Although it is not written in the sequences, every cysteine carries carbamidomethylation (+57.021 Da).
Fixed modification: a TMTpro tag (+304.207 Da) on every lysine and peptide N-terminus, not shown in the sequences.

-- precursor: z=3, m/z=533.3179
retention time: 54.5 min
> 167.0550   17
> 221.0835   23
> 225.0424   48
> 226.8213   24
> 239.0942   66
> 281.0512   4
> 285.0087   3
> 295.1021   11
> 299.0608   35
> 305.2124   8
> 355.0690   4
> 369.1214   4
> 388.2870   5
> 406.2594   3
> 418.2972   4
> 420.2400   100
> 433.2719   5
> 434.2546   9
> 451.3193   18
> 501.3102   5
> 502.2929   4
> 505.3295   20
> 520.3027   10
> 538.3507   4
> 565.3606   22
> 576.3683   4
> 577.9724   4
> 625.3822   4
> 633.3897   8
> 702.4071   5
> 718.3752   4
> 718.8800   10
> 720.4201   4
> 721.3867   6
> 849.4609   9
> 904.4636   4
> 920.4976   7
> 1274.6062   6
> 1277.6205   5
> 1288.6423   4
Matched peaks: 565.36 (y2), 451.32 (y1), 520.30 (b2), 849.46 (b5), 305.21 (tag ion), 633.39 (b3), 920.50 (b6), 433.27 (b1), 702.41 (b4-H2O), 502.29 (b2-H2O), 720.42 (b4)
Putative peptide: QSISEAINK (99%)
Modified residues: only the fixed ones; Elemental formula: C57[13C]14H122N14[15N]4O22; Share of listed intensity explained: 18%; Bond coverage: 8 of 8; Observed mass: 1596.932 Da

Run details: Proteolysis was carried out with trypsin. The instrument was Orbitrap Fusion Lumos.